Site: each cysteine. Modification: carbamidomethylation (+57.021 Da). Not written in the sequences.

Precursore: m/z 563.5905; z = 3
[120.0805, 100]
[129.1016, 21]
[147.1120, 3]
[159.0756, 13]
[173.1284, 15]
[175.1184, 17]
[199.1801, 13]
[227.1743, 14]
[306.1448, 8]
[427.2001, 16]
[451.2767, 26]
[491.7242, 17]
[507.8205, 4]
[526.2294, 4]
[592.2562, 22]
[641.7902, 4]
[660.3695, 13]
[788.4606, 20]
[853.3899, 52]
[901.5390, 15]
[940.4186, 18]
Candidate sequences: {"TGFTVDQSPTNNHDR": "very high, 99%"}
Mods: none; Chemical formula: C69H105N23O27; Theoretical neutral mass: 1687.7550 Da; Bond coverage: 8 of 14; Protein: Long-chain fatty acid transporter (PP_1689, Q88M85); Location: 338-352; Organism: Pseudomonas putida; Measured neutral mass: 1687.750 Da; Residues whose order the peaks leave open: T1-G2, D6-Q7, P9-N12, H13-D14
Ion assignments: imm F = 120.0805 | b2+ = 159.0756 | y1+ = 175.1184 | b3+ = 306.1448 | y3+ = 427.2001 | y9-NH3++ = 526.2294 | y10++ = 592.2562 | y11++ = 641.7902 | y7+ = 853.3899 | y8+ = 940.4186

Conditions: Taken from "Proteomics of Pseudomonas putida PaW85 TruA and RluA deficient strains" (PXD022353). Taxon: Pseudomonas putida KT2440. Experimental condition: strain: PaW85 (KT2440 isogenic); material: whole cells; genotype: rluA deletion; medium: M9 glucose + casamino acids; time: mid-log phase. Digested with trypsin. The mass spectrometer was LTQ Orbitrap XL.